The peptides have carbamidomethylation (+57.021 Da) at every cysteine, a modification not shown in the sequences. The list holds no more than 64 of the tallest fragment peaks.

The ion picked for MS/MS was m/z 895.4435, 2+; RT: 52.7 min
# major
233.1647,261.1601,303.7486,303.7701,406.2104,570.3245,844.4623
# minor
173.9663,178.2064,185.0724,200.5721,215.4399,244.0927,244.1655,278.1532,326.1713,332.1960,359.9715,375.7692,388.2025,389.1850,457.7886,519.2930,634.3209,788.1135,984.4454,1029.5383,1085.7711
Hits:
- IFAQDGEGQPIDIQMK, probability 99%
Modified residues: none | Formula: C78H124N20O26S | Precursor error: +0.5 ppm | Share of listed intensity explained: 56% | Protein match: Filamin B (FLNB, A0A5F5PVA4) | Location: 682-697 | Organism: Equus caballus | Residues whose order the peaks leave open: I1-F2, Q4-E7, G8-Q9, P10-I11, M15-K16
Assignments:
  233.1647 a2
  244.0927 int. QD
  261.1601 b2
  278.1532 y2
  326.1713 int. PID
  332.1960 b3
  388.2025 y3-H2O
  389.1850 y3-NH3
  406.2104 y3
  519.2930 y4
  634.3209 y5
  844.4623 y7
  1029.5383 y9

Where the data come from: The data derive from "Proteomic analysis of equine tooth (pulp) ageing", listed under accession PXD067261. The sample material stems from Equus caballus. Conditions of this sample: material: dental pulp of cheek tooth; extract: guanidine hydrochloride extract. enzyme=trypsin. The experiment used Q Exactive HF as its mass spectrometer.